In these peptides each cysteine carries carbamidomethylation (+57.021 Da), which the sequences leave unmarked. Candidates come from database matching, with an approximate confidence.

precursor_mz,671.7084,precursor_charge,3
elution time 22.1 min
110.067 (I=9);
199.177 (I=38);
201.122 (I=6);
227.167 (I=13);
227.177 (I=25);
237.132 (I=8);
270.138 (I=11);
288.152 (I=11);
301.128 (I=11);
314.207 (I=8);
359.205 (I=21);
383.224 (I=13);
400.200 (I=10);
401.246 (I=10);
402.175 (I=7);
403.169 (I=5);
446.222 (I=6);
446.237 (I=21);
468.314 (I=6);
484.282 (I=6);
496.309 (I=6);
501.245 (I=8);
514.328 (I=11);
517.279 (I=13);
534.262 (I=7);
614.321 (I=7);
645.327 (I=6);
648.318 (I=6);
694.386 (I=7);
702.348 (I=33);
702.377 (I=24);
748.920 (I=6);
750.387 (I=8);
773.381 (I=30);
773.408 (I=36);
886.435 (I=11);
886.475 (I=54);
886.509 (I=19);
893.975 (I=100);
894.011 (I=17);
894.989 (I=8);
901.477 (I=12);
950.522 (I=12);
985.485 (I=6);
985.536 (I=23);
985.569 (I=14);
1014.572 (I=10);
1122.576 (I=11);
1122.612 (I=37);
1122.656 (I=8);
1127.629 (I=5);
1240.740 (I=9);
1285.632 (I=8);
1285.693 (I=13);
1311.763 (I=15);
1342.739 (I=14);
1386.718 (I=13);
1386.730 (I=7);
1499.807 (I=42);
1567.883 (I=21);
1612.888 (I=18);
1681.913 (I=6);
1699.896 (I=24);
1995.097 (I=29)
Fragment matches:
- y3, 359.205
- y4, 446.237
- y5, 517.279
- y6, 645.327
- y7, 702.348
- y8, 773.381
- y9, 886.475
- y10, 985.536
- y11, 1122.612
- y13, 1386.718
- y14, 1499.807
- y14²⁺, 750.387
- y15, 1612.888
- y16, 1699.896
- y17²⁺, 893.975
- y18²⁺, 950.522
- b2, 227.177
- b3, 314.207
- b4, 401.246
- b5, 514.328
- b10, 1127.629
- b11, 1240.740
- b12, 1311.763
- b14²⁺, 748.920
- b15, 1567.883
- y16-H2O, 1681.913
- b4-H2O, 383.224
- b5-H2O, 496.309
- a2, 199.177
- int(LS), 201.122
- int(YH), 301.128
- int(YHV), 400.200
- int(TYH), 402.175
- int(TYHV), 501.245
Rank 1: LLSSILTYHVIAGQASPSR (very strong, 99%)
PTMs: none | Calculated mass: 2012.1055 Da | Precursor error: -1.0 ppm | Order taken from the database: T7-Y8, P17-R19

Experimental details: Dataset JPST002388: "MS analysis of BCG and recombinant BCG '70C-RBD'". The study checks expression of a recombinant fusion protein (MPB70 C-terminal region with the SARS-CoV-2 spike receptor-binding domain) in Mycobacterium bovis BCG. Culture filtrate and cell lysate of parental BCG and recombinant BCG 70C-RBD were separated by SDS-PAGE, and bands near 40 and 60 kDa were analysed by LC-MS/MS. Experimental condition: organism: Mycobacterium bovis BCG; medium: Sauton medium; extract: SDS-PAGE gel band, in-gel trypsin digest. Digested with trypsin. Instrument used: TripleTOF 5600.